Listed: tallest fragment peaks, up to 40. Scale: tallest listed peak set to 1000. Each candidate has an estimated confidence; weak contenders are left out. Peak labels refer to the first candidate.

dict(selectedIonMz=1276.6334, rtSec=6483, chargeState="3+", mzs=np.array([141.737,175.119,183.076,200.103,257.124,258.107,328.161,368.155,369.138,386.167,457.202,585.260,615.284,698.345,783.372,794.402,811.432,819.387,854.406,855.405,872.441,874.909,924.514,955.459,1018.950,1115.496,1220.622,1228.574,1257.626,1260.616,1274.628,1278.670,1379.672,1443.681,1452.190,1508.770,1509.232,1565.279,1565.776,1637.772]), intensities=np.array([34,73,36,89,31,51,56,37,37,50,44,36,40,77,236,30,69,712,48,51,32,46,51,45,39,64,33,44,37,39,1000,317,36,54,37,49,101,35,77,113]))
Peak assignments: -
First choice: no confident match

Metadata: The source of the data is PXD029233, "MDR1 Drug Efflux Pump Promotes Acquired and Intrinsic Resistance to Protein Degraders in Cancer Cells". The sample comes from Homo sapiens. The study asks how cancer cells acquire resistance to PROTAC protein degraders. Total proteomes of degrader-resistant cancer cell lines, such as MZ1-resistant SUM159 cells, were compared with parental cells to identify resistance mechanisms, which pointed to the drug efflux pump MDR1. Cells lysed in HEPES/4% SDS; LysC and trypsin digestion; C18 and PGC cleanup; label-free nanoLC on a 50 cm C18 column with a 305 min gradient; Q Exactive or Q Exactive Plus, top-15 data-dependent acquisition. Enzymatic digestion was performed using trypsin. Fragmentation: HCD.